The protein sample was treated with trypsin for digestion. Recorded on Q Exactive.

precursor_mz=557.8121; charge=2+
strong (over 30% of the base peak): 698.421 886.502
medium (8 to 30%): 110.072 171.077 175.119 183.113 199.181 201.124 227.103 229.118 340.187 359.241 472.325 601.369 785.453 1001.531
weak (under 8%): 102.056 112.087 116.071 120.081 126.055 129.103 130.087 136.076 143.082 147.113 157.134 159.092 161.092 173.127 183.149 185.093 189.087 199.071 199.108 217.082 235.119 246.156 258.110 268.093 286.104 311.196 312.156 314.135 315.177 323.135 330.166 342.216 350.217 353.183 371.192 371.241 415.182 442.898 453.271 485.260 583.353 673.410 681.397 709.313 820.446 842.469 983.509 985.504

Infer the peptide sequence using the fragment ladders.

Precursor at m/z 557.8121 and 2+, hence neutral mass 1113.610 Da.

y series, reading in from the C-terminus, initial value water plus a proton (19.018):
y1 175.119: +156.101 = R
y2 246.156: +71.037 = A
y3 359.241: +113.085 = L/I
y4 472.325: +113.084 = L/I
y5 601.369: +129.044 = E
y6 698.421: +97.052 = P
y7 785.453: +87.032 = S
y8 886.502: +101.049 = T
y9 1001.531: +115.029 = D
Gap from the last y ion to MH+: 113.09 = L/I

Take a proton (1.007) as the start and read the b series from the N-terminus:
b2 229.118: +228.111 = a gap that may be D + L/I, or E + V, or M + P (this step gives no order)
b3 330.166: +101.048 = T

The matching sequence is LDTSPEILAR, which has a calculated mass of 1113.603 Da. The masses do not tell L from I, so that choice is not read from the ladders.

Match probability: 99%
Peak labels: 175.119 (y1); 246.156 (y2); 359.241 (y3); 472.325 (y4); 601.369 (y5); 698.421 (y6); 785.453 (y7); 886.502 (y8); 1001.531 (y9); 229.118 (b2); 330.166 (b3); 342.216 (y3-NH3); 583.353 (y5-H2O); 681.397 (y6-NH3); 983.509 (y9-H2O); 312.156 (b3-H2O); 201.124 (a2); 161.092 (internal-TS-CO); 171.077 (internal-TS-H2O); 185.093 (internal-SP); 189.087 (internal-TS); 199.071 (internal-DT-H2O); 199.108 (internal-PE-CO); 217.082 (internal-DT); 227.103 (internal-PE); 314.135 (internal-SPE); 340.187 (internal-PEI); 415.182 (internal-TSPE); 453.271 (internal-PEIL); 102.056 (immonium E); 112.087 (immonium R-NH3)